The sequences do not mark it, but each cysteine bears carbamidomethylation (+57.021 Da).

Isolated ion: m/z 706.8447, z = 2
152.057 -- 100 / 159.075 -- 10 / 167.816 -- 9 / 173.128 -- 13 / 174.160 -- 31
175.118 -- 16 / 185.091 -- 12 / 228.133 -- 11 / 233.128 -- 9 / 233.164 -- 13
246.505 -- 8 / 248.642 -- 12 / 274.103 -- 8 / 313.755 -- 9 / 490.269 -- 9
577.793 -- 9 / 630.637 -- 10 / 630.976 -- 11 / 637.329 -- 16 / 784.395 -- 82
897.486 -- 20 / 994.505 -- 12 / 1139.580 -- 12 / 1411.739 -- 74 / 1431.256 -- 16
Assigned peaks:
175.118 y1 +R
637.329 y5
784.395 y6 +F
897.486 y7 +L
1139.580 y10 +GGQ
159.075 b2 +SA
274.103 b3 +D
Best match: SADGGQLFFSVER
Confidence: very strong, 99%
Modified residues: none
Precursor mass error: +1.2 ppm
Bonds covered: 6 of 12
Protein match: Alpha,alpha-trehalose-phosphate synthase [UDP-forming] 1 (tps-1, Q7YZT6)
Species: Caenorhabditis elegans
Observed mass: 1411.675 Da
Order taken from the database: S1-A2, G4-Q6, F9-E12

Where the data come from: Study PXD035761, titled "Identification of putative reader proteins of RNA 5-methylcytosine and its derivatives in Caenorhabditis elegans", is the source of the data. Sample source (organism): Caenorhabditis elegans. Experimental condition: material: whole worm lysate, RNA bait pulldown; time: gravid adult; medium: NGM plates with E. coli HB101. Proteolysis: trypsin. These spectra were measured on Q Exactive. Peaks come from MaxQuant's processed lists, in which most multiply charged fragments are given as 1+.